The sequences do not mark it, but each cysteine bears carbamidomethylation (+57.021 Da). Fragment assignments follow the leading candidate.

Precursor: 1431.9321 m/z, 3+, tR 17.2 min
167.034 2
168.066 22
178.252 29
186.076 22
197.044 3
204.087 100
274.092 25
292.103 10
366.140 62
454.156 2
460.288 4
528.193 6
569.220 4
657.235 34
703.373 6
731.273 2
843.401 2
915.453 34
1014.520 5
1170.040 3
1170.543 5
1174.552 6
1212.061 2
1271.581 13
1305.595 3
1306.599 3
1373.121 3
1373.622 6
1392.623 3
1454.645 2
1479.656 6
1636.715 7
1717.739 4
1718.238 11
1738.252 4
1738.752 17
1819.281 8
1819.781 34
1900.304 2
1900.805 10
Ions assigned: 460.288 (y4), 703.373 (y6 +QD), 915.453 (y8 +PD), 1014.520 (y9 +V), 1174.552 (y10 +C), 1305.595 (y11 +M), 1392.623 (y12 +S), 1479.656 (y13 +S), 1636.715 (b15), 843.401 (b8-NH3), 168.066 (oxonium HexNAc-2H2O), 186.076 (oxonium HexNAc-H2O), 204.087 (oxonium HexNAc), 274.092 (oxonium NeuAc-H2O), 292.103 (oxonium NeuAc), 366.140 (oxonium HexHexNAc), 528.193 (oxonium Hex2HexNAc), 657.235 (oxonium HexHexNAcNeuAc), 1170.040 (Y0++), 1271.581 (Y1++), 1373.121 (Y2++), 1170.543 (Y0++ iso1), 1306.599 (y11 iso1), 1373.622 (Y2++ iso1)
Rank 1: GLTFQQN[Glycan:HexNAc5Hex4NeuAc1]ASSMCVPDQDTAIR (prob. 0.90)
Precursor error: +0.6 ppm
Explained intensity: 74%
Backbone bonds with an ion: 8 of 20

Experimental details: Origin (species): Homo sapiens. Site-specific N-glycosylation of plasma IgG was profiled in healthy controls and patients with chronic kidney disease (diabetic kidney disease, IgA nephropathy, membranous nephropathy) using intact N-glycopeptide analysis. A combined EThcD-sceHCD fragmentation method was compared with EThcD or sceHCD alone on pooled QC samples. Peptides were produced with trypsin as the protease. Acquisition: HCD on Orbitrap Fusion Lumos.